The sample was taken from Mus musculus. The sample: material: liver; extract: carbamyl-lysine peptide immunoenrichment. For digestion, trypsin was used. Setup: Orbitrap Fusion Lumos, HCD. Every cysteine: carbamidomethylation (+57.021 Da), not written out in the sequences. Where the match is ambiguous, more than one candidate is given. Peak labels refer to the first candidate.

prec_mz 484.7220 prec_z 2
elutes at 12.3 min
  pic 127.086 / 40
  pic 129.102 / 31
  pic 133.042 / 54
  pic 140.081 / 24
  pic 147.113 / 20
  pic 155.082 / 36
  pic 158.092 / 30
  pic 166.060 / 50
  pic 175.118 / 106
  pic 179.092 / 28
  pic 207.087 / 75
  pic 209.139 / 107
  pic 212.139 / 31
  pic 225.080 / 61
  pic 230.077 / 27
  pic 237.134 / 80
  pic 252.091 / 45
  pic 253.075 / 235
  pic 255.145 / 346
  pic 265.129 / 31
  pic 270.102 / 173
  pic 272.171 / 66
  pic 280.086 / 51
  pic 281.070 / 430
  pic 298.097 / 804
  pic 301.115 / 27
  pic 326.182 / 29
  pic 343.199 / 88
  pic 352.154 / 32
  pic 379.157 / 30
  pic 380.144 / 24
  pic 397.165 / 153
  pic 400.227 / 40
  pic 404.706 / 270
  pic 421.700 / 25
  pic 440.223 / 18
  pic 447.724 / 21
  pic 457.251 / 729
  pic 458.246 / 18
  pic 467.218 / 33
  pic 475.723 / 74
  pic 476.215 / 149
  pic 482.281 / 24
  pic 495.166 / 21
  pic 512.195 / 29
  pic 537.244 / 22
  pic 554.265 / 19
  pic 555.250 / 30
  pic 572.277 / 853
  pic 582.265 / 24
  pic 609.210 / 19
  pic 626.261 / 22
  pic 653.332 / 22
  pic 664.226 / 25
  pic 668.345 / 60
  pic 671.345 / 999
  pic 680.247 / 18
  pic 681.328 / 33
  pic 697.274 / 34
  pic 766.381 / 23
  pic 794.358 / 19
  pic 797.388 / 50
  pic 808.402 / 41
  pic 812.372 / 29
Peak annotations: a1 at 133.042; y1-NH3 at 158.092; y1 at 175.118; HV-CO internal at 209.139; DGG internal at 230.077; HV internal at 237.134; y2-NH3 at 255.145; a2 at 270.102; y2 at 272.171; b2-H2O at 280.086; b2 at 298.097; DGGA internal at 301.115; y3-NH3 at 326.182; b3-H2O at 379.157; b3 at 397.165; y4 at 400.227; y8(2+) at 404.706; y5-NH3 at 440.223; y5 at 457.251; b4 at 512.195; y6-H2O at 554.265; y6-NH3 at 555.250; y6 at 572.277; y7-H2O at 653.332; y7 at 671.345; b7 at 697.274; y8 at 808.402
Sequences that fit:
1. CHVDGGAPR 99%
Modified residues: only the fixed ones
Precursor error: +0.1 ppm
Cleavages seen: 7 of 8
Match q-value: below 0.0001
Protein: Intercellular adhesion molecule 1 (Icam1, P13597)
Position in protein: 134-142
Protein's organism: Mus musculus